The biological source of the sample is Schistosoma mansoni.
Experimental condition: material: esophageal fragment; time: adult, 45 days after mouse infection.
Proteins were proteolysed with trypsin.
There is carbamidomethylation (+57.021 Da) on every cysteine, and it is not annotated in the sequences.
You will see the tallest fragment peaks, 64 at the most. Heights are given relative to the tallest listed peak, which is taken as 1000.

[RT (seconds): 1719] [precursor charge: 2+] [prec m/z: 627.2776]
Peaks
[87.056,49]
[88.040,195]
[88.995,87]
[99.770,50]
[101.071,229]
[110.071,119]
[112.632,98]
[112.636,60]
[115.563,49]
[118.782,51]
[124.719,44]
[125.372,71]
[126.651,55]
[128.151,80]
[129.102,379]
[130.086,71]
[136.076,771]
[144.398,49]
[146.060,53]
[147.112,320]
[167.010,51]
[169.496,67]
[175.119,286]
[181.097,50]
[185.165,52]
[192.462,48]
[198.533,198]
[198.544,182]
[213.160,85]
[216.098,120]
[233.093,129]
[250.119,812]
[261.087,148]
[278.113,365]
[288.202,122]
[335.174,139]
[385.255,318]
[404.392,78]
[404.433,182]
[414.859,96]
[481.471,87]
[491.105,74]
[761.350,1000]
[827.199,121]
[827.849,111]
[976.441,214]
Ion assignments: y1 +K (147.112), y3 +GM (335.174), y7 (761.350), y9 +SQ (976.441), b2 +NY (278.113), y1-H2O (129.102), y1-NH3 (130.086), b2-NH3 (261.087), a1 (87.056), a2 (250.119), internal SQ (216.098), immonium D (88.040), immonium Q (101.071), immonium Y (136.076)
Best candidate: NYSQPVDDGMK - 90%
Calculated mass: 1252.5394 Da
Bonds covered: 4 of 10
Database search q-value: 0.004